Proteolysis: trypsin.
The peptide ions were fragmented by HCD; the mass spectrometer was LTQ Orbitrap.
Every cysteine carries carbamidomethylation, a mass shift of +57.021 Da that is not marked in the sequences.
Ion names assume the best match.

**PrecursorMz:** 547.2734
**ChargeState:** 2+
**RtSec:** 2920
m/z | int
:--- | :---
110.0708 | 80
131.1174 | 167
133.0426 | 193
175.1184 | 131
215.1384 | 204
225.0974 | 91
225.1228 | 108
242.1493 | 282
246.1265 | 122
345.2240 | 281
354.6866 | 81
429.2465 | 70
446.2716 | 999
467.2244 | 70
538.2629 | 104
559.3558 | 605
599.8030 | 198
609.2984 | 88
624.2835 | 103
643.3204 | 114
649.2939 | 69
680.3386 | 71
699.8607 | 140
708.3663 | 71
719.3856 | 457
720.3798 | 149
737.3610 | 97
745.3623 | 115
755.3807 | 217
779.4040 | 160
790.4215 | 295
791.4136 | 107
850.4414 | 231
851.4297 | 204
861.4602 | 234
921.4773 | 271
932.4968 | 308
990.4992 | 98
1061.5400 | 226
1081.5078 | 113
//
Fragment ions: 624.2835 y6 | 737.3610 y7 +I | 225.1228 b2-H2O | 215.1384 a2 | 538.2629 p-H2O^2+
Best match: LENIMASMGK 60%
Precursor neutral mass: 1092.532 Da
Looks chimeric with: LQISHEAAACITGLR, 3+, precursor 547.29. Ions: 175.1184 y1 | 242.1493 b2 | 345.2240 y3 | 446.2716 y4 | 559.3558 y5 | 708.3663 b6 | 719.3856 y6 | 779.4040 b7 | 790.4215 y7 | 850.4414 b8 | 861.4602 y8 | 921.4773 b9 | 932.4968 y9 | 1061.5400 y10 | 1081.5078 b10